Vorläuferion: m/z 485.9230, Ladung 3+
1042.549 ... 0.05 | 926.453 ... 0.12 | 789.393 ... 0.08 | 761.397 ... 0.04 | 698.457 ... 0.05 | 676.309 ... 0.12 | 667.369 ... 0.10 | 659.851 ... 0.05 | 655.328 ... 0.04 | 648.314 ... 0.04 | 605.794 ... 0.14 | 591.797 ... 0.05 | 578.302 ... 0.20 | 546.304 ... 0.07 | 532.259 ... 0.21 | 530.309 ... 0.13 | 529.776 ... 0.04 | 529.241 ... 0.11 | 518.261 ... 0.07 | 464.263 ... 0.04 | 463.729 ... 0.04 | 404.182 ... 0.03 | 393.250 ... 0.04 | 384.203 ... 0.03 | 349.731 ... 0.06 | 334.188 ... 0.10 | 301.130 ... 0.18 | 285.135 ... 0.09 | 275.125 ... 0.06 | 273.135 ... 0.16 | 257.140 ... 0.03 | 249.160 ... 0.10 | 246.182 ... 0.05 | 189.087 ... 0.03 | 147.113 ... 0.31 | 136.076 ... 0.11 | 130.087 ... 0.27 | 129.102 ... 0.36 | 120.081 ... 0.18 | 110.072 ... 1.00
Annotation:
| m/z | ion |
|---|---|
| 147.11 | y1 |
| 246.18 | y2 |
| 393.25 | y3 |
| 530.31 | y4 |
| 667.37 | y5 |
| 334.19 | y5²⁺ |
| 464.26 | y7²⁺ |
| 1042.55 | y8 |
| 659.85 | y10²⁺ |
| 301.13 | b2 |
| 529.24 | b4 |
| 676.31 | b5 |
| 789.39 | b6 |
| 926.45 | b7 |
| 463.73 | b7²⁺ |
| 532.26 | b8²⁺ |
| 605.79 | b9²⁺ |
| 655.33 | b10²⁺ |
| 129.10 | y1-H2O |
| 130.09 | y1-NH3 |
| 273.14 | a2 |
| 648.31 | a5 |
| 761.40 | a6 |
| 257.14 | int. HF-CO |
| 275.13 | int. HH |
| 285.14 | int. HF |
| 384.20 | int. HFV |
| 110.07 | imm H |
| 120.08 | imm F |
| 136.08 | imm Y |
Interpretation: HYLDFIHHFVK
Confidence: 0.99
Modified residues: none
Theoretical neutral mass: 1454.7459 Da
Mass error: +0.9 ppm
Matched intensity: 86%
Cleavages seen: 10 of 10
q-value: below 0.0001
Source protein: Dynein heavy chain, cytoplasmic (Dhc64C, P37276)
Position in protein: 3160-3170
Observed mass: 1454.747 Da
Stretches of unproven order: none

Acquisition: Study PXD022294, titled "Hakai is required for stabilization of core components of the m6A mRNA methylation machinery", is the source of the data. The specimen is from Drosophila melanogaster. Recorded for this sample: strain: S2R+; material: cells; genotype: control knockdown (lacZ dsRNA). Proteins were proteolysed with trypsin. Tandem mass spectra were obtained on Q Exactive Plus by means of HCD fragmentation.